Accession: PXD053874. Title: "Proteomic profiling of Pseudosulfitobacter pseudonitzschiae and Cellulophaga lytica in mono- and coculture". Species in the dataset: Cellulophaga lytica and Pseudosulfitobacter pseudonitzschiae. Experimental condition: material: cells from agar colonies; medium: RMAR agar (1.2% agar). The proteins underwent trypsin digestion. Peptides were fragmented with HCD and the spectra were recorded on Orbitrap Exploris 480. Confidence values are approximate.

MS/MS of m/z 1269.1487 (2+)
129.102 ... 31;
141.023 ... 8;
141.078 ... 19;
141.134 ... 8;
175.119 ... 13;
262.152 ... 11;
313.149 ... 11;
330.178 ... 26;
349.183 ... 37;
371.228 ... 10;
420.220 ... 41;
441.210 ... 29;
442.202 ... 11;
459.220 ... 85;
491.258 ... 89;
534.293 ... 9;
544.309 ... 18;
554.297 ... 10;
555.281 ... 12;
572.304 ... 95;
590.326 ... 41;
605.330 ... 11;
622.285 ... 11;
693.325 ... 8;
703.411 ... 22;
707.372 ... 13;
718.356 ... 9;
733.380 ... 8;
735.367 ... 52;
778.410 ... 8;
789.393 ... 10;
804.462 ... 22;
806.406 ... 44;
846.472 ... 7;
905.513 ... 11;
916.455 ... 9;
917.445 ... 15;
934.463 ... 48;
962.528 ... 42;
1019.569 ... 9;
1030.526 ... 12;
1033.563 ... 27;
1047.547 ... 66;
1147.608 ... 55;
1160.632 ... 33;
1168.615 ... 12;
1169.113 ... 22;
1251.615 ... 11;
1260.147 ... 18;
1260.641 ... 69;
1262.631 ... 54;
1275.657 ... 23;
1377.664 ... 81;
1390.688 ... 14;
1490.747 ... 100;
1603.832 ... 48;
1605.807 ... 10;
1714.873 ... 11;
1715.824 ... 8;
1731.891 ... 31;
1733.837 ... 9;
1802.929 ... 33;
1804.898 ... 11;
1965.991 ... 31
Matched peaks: {"175.119": "y1", "262.152": "y2", "349.183": "y3", "420.220": "y4", "491.258": "y5", "590.326": "y6", "703.411": "y7", "804.462": "y8", "905.513": "y9", "962.528": "y10", "1033.563": "y11", "1147.608": "y12", "1262.631": "y13", "1377.664": "y14", "1490.747": "y15", "1603.832": "y16", "1731.891": "y17", "1802.929": "y18", "1965.991": "y19", "1168.615": "y22²⁺", "330.178": "b3", "459.220": "b4", "572.304": "b5", "735.367": "b6", "806.406": "b7", "934.463": "b8", "1047.547": "b9", "1160.632": "b10", "1275.657": "b11", "1390.688": "b12", "1733.837": "b16", "1714.873": "y17-NH3", "313.149": "b3-NH3", "441.210": "b4-H2O", "554.297": "b5-H2O", "555.281": "b5-NH3", "916.455": "b8-H2O", "917.445": "b8-NH3", "1030.526": "b9-NH3", "1715.824": "b16-H2O", "544.309": "a5", "707.372": "a6", "778.410": "a7", "1260.147": "p-H2O²⁺", "1260.641": "p-NH3²⁺", "371.228": "internal-KEI", "534.293": "internal-KEIY", "1169.113": "y22²⁺ iso1"}
Candidates, best first:
1) SNKEIYAQIIDDNAGTTLVAASSR 99%
Mods: none; Bond coverage: 22 of 23; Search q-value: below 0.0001; Order taken from the database: S1-N2